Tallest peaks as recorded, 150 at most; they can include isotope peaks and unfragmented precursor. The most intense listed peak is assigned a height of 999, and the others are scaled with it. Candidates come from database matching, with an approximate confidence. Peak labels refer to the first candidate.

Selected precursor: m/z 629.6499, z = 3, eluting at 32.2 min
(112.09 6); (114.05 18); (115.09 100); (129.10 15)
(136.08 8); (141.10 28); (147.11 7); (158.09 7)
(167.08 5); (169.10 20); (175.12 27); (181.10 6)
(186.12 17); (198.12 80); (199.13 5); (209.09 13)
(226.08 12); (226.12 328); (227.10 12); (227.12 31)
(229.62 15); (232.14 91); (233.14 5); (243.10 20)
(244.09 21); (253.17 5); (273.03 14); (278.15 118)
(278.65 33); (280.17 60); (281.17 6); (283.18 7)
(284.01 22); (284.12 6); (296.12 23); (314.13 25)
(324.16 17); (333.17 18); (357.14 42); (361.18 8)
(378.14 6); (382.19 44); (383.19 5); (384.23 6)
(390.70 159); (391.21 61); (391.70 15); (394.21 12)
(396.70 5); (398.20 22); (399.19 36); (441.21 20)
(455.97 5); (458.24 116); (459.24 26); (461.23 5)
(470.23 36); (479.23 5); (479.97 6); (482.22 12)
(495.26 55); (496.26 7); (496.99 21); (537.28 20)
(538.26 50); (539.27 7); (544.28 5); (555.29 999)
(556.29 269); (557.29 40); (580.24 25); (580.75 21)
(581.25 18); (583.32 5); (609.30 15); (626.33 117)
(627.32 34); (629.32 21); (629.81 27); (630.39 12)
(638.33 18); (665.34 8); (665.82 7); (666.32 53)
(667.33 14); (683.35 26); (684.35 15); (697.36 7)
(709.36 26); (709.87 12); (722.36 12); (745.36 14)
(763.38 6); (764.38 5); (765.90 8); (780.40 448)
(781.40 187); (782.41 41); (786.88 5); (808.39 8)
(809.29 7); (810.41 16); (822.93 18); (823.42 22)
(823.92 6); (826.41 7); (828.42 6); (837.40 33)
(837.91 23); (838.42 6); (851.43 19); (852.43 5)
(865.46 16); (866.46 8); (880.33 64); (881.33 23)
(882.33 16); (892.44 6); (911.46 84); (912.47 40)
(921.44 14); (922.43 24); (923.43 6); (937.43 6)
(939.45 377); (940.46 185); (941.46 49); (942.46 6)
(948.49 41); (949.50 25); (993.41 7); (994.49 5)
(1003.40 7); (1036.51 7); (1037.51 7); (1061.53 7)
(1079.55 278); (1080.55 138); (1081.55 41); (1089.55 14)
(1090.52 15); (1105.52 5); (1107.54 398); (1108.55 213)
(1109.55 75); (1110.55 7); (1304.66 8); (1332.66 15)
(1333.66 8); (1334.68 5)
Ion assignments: {"112.09": "imm. R-NH3", "114.05": "b1", "141.10": "int(PA-CO)", "158.09": "y1-NH3", "169.10": "int(PA)", "175.12": "y1", "181.10": "y3 2+", "198.12": "int(PQ-CO)", "199.13": "int(PQ-CO) iso1", "209.09": "int(EP-H2O)", "226.08": "int(EN-H2O)", "226.12": "int(PQ)", "227.10": "int(EP)", "227.12": "int(PQ) iso1", "229.62": "y4 2+", "232.14": "y2", "233.14": "y2 iso1", "243.10": "b2", "244.09": "int(EN)", "278.15": "y5 2+", "278.65": "y5 2+ iso1", "284.12": "int(PEG)", "296.12": "int(PSE-H2O)", "314.13": "int(PSE)", "324.16": "int(PPE)", "333.17": "y6-H2O 2+", "357.14": "b3", "361.18": "y3", "382.19": "y7-NH3 2+", "384.23": "int(NLR)", "390.70": "y7 2+", "391.21": "y7 2+ iso1", "391.70": "y7 2+ iso2", "394.21": "int(PAPQ)", "441.21": "y4-NH3", "458.24": "y4", "459.24": "y4 iso1", "461.23": "b8-H2O 2+", "470.23": "b4", "482.22": "int(PSEPA)", "537.28": "y5-H2O", "538.26": "y5-NH3", "539.27": "y5-NH3 iso1", "555.29": "y5", "556.29": "y5 iso1", "557.29": "y5 iso2", "609.30": "b5-NH3", "626.33": "b5", "627.32": "b5 iso1", "665.34": "y6-H2O", "666.32": "y6-NH3", "667.33": "y6-NH3 iso1", "683.35": "y6", "684.35": "y6 iso1", "709.36": "y13 2+", "763.38": "y7-NH3", "764.38": "y7-NH3 iso1", "765.90": "y14 2+", "780.40": "y7", "781.40": "y7 iso1", "782.41": "a7", "810.41": "b7", "822.93": "y15 2+", "823.42": "y15 2+ iso1", "823.92": "y15 2+ iso2", "851.43": "y8", "852.43": "y8 iso1", "911.46": "a8", "912.47": "a8 iso1", "921.44": "b8-H2O", "922.43": "b8-NH3", "923.43": "b8-NH3 iso1", "939.45": "b8", "940.46": "b8 iso1", "941.46": "b8 iso2", "942.46": "b8 iso3", "948.49": "y9", "949.50": "y9 iso1", "1036.51": "b9", "1037.51": "b9 iso1", "1079.55": "a10", "1080.55": "a10 iso1", "1081.55": "a10 iso2", "1090.52": "b10-NH3", "1107.54": "b10", "1108.55": "b10 iso1", "1109.55": "b10 iso2", "1110.55": "b10 iso3", "1304.66": "a12", "1332.66": "b12", "1333.66": "b12 iso1"}
Best match: (+42.01)-AENLRPSEPAPQPPEGR, probability 99%
Chemical formula: C80H127N25O28
Theoretical neutral mass: 1885.9282 Da
Error: -0.2 ppm
Explained intensity: 87%
Cleavages seen: 15 of 16
Organism: Homo sapiens
Neutral mass: 1885.928 Da

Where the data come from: Organism of origin: Homo sapiens. The proteins underwent trypsin digestion. Fragmented by HCD.